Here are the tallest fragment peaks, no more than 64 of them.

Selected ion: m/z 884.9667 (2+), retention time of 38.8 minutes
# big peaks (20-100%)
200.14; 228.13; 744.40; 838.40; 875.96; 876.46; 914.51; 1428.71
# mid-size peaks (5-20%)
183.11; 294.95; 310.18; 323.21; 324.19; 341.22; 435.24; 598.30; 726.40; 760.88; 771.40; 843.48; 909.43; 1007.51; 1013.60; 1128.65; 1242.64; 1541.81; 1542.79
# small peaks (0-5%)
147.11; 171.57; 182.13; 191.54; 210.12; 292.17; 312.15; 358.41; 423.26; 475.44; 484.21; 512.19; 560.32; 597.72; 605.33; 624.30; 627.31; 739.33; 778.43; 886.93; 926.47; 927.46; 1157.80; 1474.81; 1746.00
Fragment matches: 744.40 y6, 914.51 y8, 200.14 a2, 228.13 b2, 876.46 precursor-NH3^2, 875.96 precursor-H2O^2, 1428.71 y13, 838.40 b8-NH3, 843.48 y7, 1541.81 y14, 598.30 int PSHLY, 341.22 b3, 435.24 int PSHL, 1242.64 y11, 1013.60 y9, 909.43 b9-NH3, 1007.51 b10-H2O, 323.21 b3-H2O, 771.40 y14^2, 310.18 y2, 726.40 y6-H2O, 324.19 b3-NH3, 739.33 b7-NH3, 423.26 y3, 210.12 b2-H2O, 560.32 y4, 624.30 b6-H2O, 926.47 b9, 147.11 y1, 292.17 y2-H2O
Matches:
#1 QVIGEDNVAVPSHLYK - 0.99
Monoisotopic mass: 1767.9155 Da | From protein: Nuclease EXOG, mitochondrial (EXOG, Q9Y2C4) | Protein positions: 215-230 | Taxon: Homo sapiens | Measured neutral mass: 1767.919 Da | Residues the ladder does not order: Q1-V2, G4-E5, D6-N7, P11-S12

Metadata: The sample was obtained from Homo sapiens. The technique used to fragment the peptides was HCD.